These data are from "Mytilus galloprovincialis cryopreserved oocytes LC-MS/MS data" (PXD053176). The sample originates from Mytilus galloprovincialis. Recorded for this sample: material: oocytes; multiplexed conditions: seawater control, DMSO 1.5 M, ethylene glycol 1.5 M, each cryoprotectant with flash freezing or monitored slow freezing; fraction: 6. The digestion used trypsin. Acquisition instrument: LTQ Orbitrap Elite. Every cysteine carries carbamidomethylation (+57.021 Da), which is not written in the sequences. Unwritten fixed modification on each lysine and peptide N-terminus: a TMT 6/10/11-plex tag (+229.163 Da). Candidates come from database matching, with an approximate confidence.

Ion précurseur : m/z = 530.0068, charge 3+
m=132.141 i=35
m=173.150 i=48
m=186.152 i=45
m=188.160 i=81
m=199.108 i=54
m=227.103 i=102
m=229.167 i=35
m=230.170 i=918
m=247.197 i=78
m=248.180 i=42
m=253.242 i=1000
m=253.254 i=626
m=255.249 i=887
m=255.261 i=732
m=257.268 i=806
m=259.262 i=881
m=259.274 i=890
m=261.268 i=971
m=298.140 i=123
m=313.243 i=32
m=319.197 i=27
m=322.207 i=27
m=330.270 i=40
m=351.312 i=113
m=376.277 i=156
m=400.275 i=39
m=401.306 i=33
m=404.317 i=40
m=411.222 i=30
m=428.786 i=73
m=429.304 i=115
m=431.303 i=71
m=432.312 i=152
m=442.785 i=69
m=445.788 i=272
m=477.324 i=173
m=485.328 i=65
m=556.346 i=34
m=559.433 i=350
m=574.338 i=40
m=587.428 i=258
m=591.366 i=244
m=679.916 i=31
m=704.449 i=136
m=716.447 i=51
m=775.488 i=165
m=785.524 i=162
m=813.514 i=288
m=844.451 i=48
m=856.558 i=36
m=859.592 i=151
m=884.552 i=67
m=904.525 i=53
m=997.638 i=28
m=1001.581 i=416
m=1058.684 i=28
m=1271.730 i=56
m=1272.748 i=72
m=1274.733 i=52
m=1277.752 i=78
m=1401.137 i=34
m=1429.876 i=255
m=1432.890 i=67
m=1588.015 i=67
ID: KPEALNTK (almost certain)
Modified residues: only the fixed ones
Calculated mass: 1586.9964 Da
Matched intensity: 28%
Bonds covered: 7 of 7
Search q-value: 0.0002
Precursor neutral mass: 1586.999 Da
Peak labels: cleaved tag 230.170; y7 1001.581; a1 559.433; b3 813.514; b1 587.428; y3 591.366; y2 477.324; y5 775.488; a3 785.524; y1 376.277; y4 704.449; int(PEA) 298.140; b4(2+) 442.785; b4 884.552; y6 904.525; y3-NH3 574.338; a4 856.558; b6(2+) 556.346; int(PEAL) 411.222; b5 997.638